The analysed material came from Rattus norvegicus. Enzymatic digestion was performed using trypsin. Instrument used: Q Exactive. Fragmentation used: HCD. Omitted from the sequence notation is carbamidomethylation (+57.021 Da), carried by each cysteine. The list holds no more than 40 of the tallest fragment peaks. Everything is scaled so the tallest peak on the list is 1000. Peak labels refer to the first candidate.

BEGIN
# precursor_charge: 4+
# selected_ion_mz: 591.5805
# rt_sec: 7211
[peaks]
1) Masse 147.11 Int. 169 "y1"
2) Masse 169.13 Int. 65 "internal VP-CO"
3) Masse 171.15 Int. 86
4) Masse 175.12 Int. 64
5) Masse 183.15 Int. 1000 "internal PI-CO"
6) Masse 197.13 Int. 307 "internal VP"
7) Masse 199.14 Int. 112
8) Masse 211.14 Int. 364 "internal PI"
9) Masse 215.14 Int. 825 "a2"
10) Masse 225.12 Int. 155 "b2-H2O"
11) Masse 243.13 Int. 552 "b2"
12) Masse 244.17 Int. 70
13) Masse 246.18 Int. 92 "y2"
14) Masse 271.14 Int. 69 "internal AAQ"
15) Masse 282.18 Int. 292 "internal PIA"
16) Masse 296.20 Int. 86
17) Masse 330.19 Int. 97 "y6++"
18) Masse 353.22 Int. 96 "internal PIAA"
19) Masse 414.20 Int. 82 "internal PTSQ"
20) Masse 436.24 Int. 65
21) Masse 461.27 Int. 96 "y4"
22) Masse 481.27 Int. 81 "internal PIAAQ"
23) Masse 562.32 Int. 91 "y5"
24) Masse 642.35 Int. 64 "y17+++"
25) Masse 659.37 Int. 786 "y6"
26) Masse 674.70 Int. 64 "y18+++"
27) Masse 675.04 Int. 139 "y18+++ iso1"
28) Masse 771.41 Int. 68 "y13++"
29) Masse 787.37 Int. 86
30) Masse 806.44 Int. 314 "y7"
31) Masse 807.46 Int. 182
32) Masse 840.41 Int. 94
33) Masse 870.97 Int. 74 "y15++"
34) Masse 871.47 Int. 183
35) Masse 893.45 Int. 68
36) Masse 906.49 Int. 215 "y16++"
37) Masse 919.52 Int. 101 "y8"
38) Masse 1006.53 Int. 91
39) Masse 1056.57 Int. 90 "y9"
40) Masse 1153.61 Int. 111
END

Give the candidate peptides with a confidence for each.
ELVPIAAQLDKEHLFPTSQVK
Reliability: secure
Also possible: -

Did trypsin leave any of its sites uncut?
Number missed: 1, directly after K11.

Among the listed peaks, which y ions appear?
y1, y2, y4, y5, y6, y7, y8, y9, y13, y15, y16, y17 and y18.

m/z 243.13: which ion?
m/z 243.13 = b2; the first 2 residues (EL), charge 1+.

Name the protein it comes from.
Short-chain specific acyl-CoA dehydrogenase, mitochondrial (Acads, P15651), residues 52 to 72.